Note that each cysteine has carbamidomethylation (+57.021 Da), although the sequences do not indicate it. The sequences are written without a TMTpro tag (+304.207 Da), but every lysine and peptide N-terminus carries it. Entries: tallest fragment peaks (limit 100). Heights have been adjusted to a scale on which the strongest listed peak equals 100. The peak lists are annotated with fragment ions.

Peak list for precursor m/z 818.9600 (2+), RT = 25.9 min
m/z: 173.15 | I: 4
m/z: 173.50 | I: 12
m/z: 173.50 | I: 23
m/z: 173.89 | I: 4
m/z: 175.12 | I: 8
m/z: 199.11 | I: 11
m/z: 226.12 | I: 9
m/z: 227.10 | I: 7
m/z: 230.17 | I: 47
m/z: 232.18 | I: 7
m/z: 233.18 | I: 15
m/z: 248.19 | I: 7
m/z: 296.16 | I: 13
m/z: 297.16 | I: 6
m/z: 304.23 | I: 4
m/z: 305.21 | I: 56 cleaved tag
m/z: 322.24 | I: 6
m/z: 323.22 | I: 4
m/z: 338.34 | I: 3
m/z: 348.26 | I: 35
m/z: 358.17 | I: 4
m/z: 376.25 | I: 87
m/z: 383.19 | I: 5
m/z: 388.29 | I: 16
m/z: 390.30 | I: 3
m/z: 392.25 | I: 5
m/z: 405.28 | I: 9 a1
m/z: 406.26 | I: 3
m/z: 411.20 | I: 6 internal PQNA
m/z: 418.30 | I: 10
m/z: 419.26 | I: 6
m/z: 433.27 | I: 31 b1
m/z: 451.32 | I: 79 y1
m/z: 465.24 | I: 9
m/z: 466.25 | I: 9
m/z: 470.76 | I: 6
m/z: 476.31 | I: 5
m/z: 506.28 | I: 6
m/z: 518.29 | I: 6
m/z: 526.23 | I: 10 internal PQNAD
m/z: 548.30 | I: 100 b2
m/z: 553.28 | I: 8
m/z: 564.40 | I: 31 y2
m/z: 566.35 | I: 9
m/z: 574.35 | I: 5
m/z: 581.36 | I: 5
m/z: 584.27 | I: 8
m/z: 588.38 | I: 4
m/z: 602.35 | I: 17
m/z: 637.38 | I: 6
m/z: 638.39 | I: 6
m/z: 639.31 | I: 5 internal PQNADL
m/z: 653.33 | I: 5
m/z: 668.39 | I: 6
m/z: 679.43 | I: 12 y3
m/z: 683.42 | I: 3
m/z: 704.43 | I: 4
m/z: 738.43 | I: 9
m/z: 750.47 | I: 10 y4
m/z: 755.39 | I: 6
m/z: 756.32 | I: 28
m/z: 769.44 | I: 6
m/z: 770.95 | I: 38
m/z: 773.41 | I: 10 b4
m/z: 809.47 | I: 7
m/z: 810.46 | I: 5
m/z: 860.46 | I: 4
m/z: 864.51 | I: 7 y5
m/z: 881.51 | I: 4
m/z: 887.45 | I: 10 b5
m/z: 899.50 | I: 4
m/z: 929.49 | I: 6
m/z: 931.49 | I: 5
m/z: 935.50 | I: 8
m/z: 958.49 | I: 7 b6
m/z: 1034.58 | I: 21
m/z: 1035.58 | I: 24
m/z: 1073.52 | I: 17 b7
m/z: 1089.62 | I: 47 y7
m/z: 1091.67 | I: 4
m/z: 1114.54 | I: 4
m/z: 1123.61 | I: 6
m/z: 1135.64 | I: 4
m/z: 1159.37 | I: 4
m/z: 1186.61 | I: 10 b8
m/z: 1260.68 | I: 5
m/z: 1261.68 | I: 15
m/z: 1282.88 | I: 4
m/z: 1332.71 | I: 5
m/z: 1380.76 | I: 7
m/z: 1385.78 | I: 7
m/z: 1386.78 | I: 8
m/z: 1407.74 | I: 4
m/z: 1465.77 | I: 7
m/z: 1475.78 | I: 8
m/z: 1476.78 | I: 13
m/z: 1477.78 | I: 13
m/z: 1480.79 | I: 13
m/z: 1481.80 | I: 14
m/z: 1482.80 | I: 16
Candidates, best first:
1. QDPQNADLK: 0.99
Calculated mass: 1635.9077 Da
Intensity explained: 36%
Backbone bonds with an ion: 7 of 8
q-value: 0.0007
Observed mass: 1635.905 Da
Order not fixed by the main ion series: P3-Q4

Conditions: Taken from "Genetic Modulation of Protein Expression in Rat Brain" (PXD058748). The origin of the sample is Rattus norvegicus. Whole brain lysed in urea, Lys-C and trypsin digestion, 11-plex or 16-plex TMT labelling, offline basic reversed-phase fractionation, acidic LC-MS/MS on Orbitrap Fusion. The peptides come from proteins digested with trypsin. MS/MS on Orbitrap Fusion, fragmentation by HCD.